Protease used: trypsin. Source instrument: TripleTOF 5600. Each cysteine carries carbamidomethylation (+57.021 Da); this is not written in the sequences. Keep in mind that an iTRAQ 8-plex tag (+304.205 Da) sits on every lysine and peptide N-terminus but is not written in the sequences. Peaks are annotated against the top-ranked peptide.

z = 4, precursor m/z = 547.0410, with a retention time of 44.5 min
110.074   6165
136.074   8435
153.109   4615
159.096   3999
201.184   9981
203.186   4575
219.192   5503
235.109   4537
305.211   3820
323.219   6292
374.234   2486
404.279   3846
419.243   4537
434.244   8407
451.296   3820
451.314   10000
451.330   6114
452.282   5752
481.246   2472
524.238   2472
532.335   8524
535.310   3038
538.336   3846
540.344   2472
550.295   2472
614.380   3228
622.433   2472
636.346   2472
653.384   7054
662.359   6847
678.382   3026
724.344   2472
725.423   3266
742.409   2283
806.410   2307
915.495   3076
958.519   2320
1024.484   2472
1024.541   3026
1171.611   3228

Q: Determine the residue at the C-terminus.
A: K (lysine).

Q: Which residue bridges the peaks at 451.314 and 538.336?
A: The observed gap, 87.022, agrees with the residue mass of serine (S), 87.032.

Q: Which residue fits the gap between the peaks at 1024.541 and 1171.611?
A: The gap is 147.070, which matches phenylalanine (F), residue mass 147.068.

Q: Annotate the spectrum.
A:
* 451.314 = y1 +K
* 538.336 = y2 +S
* 653.384 = y3 +D
* 915.495 = y5 +VY
* 434.244 = b1 +E
* 662.359 = b3 +LD
* 806.410 = b5 +GS
* 1024.541 = b7 +FA
* 1171.611 = b8 +F
* 636.346 = y3-NH3
* 136.074 = immonium Y
* 305.211 = cleaved tag

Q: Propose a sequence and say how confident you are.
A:
1. ELDGSFAFVVYDSK - confident

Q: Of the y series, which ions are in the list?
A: y1, y2, y3 and y5.

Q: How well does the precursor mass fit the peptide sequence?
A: The m/z should be 547.0464 in theory, so the error is -9.8 ppm.

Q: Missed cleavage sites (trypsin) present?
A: None present.